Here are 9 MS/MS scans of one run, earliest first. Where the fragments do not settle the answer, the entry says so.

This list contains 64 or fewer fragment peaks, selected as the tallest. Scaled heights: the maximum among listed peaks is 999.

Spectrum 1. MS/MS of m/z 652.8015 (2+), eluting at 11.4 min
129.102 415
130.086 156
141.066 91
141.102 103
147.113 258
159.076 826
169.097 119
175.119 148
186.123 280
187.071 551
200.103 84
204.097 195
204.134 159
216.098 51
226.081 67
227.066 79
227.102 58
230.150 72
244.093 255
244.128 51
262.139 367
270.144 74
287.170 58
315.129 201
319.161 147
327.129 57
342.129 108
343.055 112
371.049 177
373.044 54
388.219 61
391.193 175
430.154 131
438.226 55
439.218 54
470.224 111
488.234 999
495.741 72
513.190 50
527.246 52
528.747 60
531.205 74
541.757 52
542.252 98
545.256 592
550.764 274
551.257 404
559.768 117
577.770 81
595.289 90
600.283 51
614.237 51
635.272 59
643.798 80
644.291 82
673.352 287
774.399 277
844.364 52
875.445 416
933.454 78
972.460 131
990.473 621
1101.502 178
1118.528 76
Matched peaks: y1-H2O = 129.102, y1-NH3 = 130.086, y1 = 147.113, a2 = 159.076, b2 = 187.071, int AQ = 200.103, int QD-CO = 216.098, int PE = 227.102, int QD = 244.093, y2-H2O = 244.128, y2 = 262.139, int TK[Carbamidomethyl] = 287.170, b3 = 315.129, int PED = 342.129, int TTK[Carbamidomethyl] = 388.219, b4 = 430.154, y7 2+ = 438.226, y4-H2O = 470.224, y4 = 488.234, y8 2+ = 495.741, b5-H2O = 513.190, int K[Carbamidomethyl]PED = 527.246, b5 = 531.205, y9-H2O 2+ = 550.764, y9-NH3 2+ = 551.257, y9 2+ = 559.768, y10 2+ = 595.289, b6-H2O = 614.237, parent-H2O 2+ = 643.798, parent-NH3 2+ = 644.291, y5 = 673.352, y6 = 774.399, y7 = 875.445, y8-H2O = 972.460, y8 = 990.473, y9-NH3 = 1101.502, y9 = 1118.528
First choice: DAQDTTK[Carbamidomethyl]PEDK
Certainty: 40%
Other possibilities: DAQDTTKPE[Carbamidomethyl]DK [25%]; DAQDTTKPED[Carbamidomethyl]K [10%]
These differ only in where the modification sits.

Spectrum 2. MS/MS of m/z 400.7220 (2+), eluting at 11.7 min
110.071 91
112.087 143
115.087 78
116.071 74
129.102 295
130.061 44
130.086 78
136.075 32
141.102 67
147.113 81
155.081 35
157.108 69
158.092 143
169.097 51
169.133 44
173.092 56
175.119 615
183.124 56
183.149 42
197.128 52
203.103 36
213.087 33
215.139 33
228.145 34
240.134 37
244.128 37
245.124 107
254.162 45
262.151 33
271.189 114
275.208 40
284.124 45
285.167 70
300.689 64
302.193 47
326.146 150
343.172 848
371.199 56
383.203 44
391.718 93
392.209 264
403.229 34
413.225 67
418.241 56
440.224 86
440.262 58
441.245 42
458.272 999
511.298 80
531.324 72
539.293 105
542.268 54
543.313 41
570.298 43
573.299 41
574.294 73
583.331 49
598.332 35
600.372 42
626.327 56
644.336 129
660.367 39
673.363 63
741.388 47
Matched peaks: imm R-NH3 = 112.087, y1-H2O = 157.108, y1-NH3 = 158.092, int PV-CO = 169.133, y1 = 175.119, int PV = 197.128, int DP = 213.087, b2 = 228.145, y2-NH3 = 245.124, y2 = 262.151, int ADP = 284.124, b3-NH3 = 326.146, b3 = 343.172, parent-H2O 2+ = 391.718, parent-NH3 2+ = 392.209, b4 = 440.224, y4-H2O = 440.262, y4-NH3 = 441.245, y4 = 458.272, a5 = 511.298, b5 = 539.293, y5 = 573.299, a6 = 598.332, b6 = 626.327, y6 = 644.336
First choice: RADPVSR
Certainty: 99%

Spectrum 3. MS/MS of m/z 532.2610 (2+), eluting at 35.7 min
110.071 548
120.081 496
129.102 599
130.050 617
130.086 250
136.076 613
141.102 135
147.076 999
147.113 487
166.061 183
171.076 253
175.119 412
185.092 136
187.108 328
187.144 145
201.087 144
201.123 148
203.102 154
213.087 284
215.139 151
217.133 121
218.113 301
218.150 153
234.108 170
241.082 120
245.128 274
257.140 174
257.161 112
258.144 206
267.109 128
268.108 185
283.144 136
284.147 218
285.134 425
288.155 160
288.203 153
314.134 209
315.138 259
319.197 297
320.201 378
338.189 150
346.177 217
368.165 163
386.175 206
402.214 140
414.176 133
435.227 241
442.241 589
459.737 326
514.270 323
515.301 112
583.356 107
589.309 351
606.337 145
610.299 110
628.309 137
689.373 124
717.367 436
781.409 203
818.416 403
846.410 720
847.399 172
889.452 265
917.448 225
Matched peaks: imm F = 120.081, y1-NH3 = 130.050, y1 = 147.076, y2-NH3 = 201.087, y2 = 218.113, b4 = 442.241, b5 = 589.309, a6 = 689.373, b6 = 717.367, a7 = 818.416, b7 = 846.410, a8 = 889.452, b8 = 917.448
First choice: RAVDFQEAQ
Certainty: 99%

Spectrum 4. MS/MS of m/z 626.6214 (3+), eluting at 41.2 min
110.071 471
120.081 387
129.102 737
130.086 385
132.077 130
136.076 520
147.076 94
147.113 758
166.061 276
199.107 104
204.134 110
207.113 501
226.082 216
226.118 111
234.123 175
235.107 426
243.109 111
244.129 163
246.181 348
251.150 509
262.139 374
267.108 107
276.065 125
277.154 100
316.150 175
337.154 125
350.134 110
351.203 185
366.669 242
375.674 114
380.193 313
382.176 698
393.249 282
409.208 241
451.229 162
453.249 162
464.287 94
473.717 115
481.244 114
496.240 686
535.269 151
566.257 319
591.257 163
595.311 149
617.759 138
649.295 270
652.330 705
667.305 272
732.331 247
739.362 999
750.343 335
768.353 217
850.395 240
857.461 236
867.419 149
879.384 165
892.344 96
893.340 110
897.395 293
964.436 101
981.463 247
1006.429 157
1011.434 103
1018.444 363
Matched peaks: imm H = 110.071, imm F = 120.081, y1-H2O = 129.102, y1-NH3 = 130.086, y1 = 147.113, int SF-CO = 207.113, b4 2+ = 226.118, int SF = 235.107, int NQ = 243.109, y2-H2O = 244.129, b2 = 251.150, y2 = 262.139, int HE = 267.108, int SFD = 350.134, b7-H2O 2+ = 375.674, b3 = 380.193, y3 = 409.208, b4 = 451.229, y4 = 496.240, b5 = 566.257, y5 = 595.311, b6-H2O = 649.295, y6 = 652.330, b6 = 667.305, y7 = 739.362, b7-H2O = 750.343, b7 = 768.353, y8-NH3 = 850.395, y8 = 867.419, b8-H2O = 879.384, b8 = 897.395, y9-NH3 = 964.436, y9 = 981.463, b9 = 1011.434
First choice: IHEADTTENQSGVSFDK
Certainty: 99%

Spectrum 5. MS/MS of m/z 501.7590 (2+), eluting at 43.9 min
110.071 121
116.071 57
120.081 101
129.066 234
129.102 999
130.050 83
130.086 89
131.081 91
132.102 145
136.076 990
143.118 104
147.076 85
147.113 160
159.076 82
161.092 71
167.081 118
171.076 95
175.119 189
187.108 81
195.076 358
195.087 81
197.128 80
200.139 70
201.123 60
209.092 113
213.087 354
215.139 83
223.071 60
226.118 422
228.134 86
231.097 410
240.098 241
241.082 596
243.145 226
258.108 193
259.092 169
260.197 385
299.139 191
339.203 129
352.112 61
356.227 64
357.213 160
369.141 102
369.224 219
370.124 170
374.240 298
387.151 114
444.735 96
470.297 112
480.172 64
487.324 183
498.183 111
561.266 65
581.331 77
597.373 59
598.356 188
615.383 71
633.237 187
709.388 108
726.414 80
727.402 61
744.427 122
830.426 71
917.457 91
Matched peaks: y1 = 132.102, a2 = 231.097, b2-H2O = 241.082, b2 = 259.092, y2 = 260.197, y3-H2O = 356.227, y3-NH3 = 357.213, int EEQ-H2O = 369.141, b3-H2O = 370.124, y3 = 374.240, int EEQ = 387.151, y4-NH3 = 470.297, y4 = 487.324, b4-H2O = 498.183, y5-NH3 = 598.356, y5 = 615.383, y6-H2O = 726.414, y6-NH3 = 727.402, y6 = 744.427
First choice: EEEQLNKL
Certainty: 99%

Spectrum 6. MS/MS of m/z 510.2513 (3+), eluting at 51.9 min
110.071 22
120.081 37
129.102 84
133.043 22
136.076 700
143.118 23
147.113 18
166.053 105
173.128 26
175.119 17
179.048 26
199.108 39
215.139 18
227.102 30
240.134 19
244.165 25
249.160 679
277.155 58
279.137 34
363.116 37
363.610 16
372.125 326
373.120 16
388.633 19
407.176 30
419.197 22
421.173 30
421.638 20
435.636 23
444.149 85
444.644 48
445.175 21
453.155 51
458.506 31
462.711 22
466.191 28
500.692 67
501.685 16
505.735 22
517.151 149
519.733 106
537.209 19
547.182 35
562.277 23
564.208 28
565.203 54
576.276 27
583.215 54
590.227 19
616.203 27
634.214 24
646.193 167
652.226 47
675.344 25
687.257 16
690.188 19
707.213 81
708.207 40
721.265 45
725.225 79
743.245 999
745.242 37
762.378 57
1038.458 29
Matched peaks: imm H = 110.071, y1 = 166.053, a2 = 215.139, y2 = 279.137, b7 2+ = 419.197, b8 2+ = 462.711, b9 2+ = 519.733, b10 2+ = 576.276, y6-NH3 = 675.344, b9 = 1038.458
First choice: ELRDHADSNIVIM[Oxidation]
Certainty: 60%

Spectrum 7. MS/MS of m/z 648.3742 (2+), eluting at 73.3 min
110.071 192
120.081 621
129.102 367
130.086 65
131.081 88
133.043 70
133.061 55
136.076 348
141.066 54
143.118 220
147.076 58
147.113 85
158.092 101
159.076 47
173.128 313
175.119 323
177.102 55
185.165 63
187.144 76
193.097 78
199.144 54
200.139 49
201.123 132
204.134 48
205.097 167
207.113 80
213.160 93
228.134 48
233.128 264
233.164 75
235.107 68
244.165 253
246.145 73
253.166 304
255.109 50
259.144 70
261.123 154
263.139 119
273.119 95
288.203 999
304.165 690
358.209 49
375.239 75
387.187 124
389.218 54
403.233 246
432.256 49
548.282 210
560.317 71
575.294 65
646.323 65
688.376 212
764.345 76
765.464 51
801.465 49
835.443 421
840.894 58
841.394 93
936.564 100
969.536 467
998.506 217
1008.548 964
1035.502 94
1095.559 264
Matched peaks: a1 = 143.118, y1-NH3 = 158.092, y1 = 175.119, y2 = 288.203, y3 = 403.233, b6 = 765.464, y8 = 969.536, b8 = 1008.548
First choice: [Carbamidomethyl]-LRPEVLQDLR
Certainty: 50%

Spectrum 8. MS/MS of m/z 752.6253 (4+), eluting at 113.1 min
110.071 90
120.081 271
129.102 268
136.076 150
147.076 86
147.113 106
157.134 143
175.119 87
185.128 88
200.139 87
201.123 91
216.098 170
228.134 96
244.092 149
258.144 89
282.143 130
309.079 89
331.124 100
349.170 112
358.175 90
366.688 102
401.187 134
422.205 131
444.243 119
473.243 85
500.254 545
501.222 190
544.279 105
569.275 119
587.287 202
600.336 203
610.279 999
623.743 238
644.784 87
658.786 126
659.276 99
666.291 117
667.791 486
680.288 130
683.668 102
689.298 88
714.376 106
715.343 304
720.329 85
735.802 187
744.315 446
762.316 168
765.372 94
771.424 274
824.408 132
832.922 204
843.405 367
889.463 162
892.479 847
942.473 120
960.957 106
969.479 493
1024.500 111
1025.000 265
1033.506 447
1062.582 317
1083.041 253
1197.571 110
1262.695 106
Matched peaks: imm H = 110.071, y1-H2O = 129.102, y1 = 147.113, y2-H2O = 258.144, b4 = 401.187, b5 = 500.254, b6-H2O = 569.275, b6 = 587.287, y5 = 600.336, y6 = 714.376, b7 = 715.343, b20 3+ = 765.372, y14-NH3 2+ = 824.408, y14 2+ = 832.922, b8 = 843.405, y15 2+ = 889.463, b9 = 942.473, y16-NH3 2+ = 960.957, y16 2+ = 969.479, y17-H2O 2+ = 1024.500, y17-NH3 2+ = 1025.000, y17 2+ = 1033.506, y18 2+ = 1083.041
First choice: M[Oxidation]LS[Dehydrated]AVSQQVQC[Carbamidomethyl]IQEALREHSNPNLEK
Certainty: 20%
Other possibilities: M[Oxidation]LSAVS[Dehydrated]QQVQC[Carbamidomethyl]IQEALREHSNPNLEK [15%]
These differ only in where the modification sits.

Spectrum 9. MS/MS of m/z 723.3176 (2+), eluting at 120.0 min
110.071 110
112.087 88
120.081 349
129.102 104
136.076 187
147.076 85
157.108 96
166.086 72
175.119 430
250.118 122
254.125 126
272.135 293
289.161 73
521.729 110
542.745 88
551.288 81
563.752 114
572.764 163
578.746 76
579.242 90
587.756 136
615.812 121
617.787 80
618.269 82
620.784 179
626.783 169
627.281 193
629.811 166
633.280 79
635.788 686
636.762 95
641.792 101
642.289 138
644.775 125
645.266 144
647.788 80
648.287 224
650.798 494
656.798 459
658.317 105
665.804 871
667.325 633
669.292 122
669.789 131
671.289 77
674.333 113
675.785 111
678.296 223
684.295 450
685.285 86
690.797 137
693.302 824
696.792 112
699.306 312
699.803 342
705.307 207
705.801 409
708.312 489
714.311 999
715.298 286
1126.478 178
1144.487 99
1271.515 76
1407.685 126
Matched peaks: none
First choice: no reliable match

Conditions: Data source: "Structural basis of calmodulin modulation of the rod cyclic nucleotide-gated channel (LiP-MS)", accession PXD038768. The analysed material came from Bos taurus. Sample conditions: material: rod outer segment membranes. Enzymatic digestion was performed using trypsin. Instrument: Orbitrap Exploris 480; fragmentation: HCD.